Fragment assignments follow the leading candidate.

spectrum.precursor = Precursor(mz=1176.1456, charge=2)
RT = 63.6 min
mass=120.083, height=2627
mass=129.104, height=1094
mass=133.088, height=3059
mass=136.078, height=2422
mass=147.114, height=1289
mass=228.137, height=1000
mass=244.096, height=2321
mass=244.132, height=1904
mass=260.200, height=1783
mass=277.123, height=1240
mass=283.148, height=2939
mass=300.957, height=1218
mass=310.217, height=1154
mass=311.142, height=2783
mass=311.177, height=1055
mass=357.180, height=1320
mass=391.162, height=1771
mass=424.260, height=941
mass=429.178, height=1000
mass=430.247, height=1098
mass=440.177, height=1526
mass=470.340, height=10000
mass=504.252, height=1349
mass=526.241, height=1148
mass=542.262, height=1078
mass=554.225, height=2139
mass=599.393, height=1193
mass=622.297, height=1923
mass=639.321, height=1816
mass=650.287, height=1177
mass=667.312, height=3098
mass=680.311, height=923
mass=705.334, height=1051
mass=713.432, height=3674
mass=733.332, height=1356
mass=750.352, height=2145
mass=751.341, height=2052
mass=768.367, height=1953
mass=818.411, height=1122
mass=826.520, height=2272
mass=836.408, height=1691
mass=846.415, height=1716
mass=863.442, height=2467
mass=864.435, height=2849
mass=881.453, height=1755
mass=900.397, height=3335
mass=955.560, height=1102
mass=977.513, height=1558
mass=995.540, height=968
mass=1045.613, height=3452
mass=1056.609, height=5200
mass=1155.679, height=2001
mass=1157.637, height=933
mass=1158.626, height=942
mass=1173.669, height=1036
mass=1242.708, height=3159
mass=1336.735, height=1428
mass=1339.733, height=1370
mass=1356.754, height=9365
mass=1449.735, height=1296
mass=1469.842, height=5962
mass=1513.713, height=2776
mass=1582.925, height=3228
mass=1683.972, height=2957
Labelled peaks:
| m/z | ion |
|---|---|
| 120.083 | F immonium |
| 129.104 | y1-H2O |
| 136.078 | Y immonium |
| 147.114 | y1 |
| 228.137 | internal NL |
| 244.096 | internal EN |
| 260.200 | y2 |
| 277.123 | internal FE |
| 283.148 | a2 |
| 311.142 | b2 |
| 357.180 | internal ENL |
| 470.340 | y4 |
| 504.252 | internal FENL |
| 639.321 | a5 |
| 650.287 | b5-NH3 |
| 667.312 | b5 |
| 713.432 | y6 |
| 750.352 | b6-H2O |
| 751.341 | b6-NH3 |
| 768.367 | b6 |
| 826.520 | y7 |
| 863.442 | b7-H2O |
| 881.453 | b7 |
| 955.560 | y8 |
| 977.513 | b8-NH3 |
| 1056.609 | y9 |
| 1155.679 | y10 |
| 1242.708 | y11 |
| 1339.733 | y12-NH3 |
| 1356.754 | y12 |
| 1469.842 | y13 |
| 1582.925 | y14 |
| 1683.972 | y15 |
Possible identities: {"YFENLTLINSVTEINEPILK selected as M+1": "90%"}
Molecular formula: C108H172N24O34
Theoretical neutral mass: 2349.2468 Da

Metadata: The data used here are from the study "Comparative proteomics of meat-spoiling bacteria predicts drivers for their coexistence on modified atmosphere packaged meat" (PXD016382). The digesting enzyme was trypsin. Acquisition: HCD on Q Exactive HF-X.